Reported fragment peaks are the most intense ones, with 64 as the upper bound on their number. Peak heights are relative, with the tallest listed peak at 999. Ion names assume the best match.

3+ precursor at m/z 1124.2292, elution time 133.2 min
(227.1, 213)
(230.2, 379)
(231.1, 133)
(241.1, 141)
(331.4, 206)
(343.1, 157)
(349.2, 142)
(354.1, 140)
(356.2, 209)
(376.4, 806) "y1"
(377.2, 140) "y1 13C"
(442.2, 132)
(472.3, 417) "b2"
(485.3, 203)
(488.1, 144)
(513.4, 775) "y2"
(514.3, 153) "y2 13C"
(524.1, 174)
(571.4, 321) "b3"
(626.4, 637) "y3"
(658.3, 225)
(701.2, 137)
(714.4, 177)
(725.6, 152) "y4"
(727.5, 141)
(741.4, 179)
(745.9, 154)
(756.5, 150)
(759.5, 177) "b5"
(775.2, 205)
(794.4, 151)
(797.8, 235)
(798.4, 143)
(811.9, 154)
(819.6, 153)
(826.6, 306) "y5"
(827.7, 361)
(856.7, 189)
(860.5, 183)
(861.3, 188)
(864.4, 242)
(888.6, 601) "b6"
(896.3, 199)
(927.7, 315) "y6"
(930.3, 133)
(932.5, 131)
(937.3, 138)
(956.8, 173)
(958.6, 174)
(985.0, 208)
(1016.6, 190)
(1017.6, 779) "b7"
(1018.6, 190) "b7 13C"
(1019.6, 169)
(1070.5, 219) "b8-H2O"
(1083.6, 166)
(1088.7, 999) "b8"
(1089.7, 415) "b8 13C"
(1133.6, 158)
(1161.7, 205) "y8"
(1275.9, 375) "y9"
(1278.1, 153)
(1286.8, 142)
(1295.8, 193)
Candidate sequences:
1. [TMT6plex]-IEVSTEEAPEEENDFFNSFTTVLHK[TMT6plex]	99%
Molecular formula: C145[13C]8H230N32[15N]2O51
Bonds covered: 14 of 24
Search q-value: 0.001
Protein's organism: Homo sapiens
Observed mass: 3369.666 Da
Residues the ladder does not order: I1-E2, S4-T5, P9-F16, S18-F19

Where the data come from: Biological source: Homo sapiens. Digest: trypsin. MS instrument: Orbitrap Fusion | fragmentation: HCD. Fragment m/z values are accurate only to about 0.5.